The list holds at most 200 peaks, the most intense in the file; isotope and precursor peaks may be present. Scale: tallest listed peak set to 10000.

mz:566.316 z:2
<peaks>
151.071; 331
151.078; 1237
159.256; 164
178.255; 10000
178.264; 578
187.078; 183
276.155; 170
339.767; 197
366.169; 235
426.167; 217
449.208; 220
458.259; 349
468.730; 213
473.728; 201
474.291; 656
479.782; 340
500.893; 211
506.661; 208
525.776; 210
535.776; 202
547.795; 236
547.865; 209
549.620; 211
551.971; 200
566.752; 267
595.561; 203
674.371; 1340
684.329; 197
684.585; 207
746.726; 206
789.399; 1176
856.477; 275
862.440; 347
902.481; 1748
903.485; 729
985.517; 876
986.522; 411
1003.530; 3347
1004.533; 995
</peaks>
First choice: KTLDAEVVEK
Certainty: very high
Competing matches: none
Mods: none; Chemical formula: C49H86N12O18; Intensity explained: 41%; Bonds covered: 7 of 9; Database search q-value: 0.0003; From protein: Negative elongation factor A (NELFA, Q9H3P2); Species: Homo sapiens; Observed mass: 1130.617 Da; Order taken from the database: A5-E6
Ions assigned: 276.155 is y2, 474.291 is y4, 674.371 is y6, 789.399 is y7, 902.481 is y8, 1003.530 is y9, 458.259 is b4, 856.477 is b8, 985.517 is b9, 903.485 is y8 isotope, 986.522 is b9 isotope, 1004.533 is y9 isotope

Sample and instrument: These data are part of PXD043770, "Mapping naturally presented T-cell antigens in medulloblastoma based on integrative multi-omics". The analysed material came from Homo sapiens. Conditions of this sample: material: brain tumor tissue; clinical group: medulloblastoma; extract: HLA class I immunoprecipitation (W6/32). These peptides were analyzed without prior protease digestion. Mass spectrometer Orbitrap Fusion Lumos, fragmentation CID.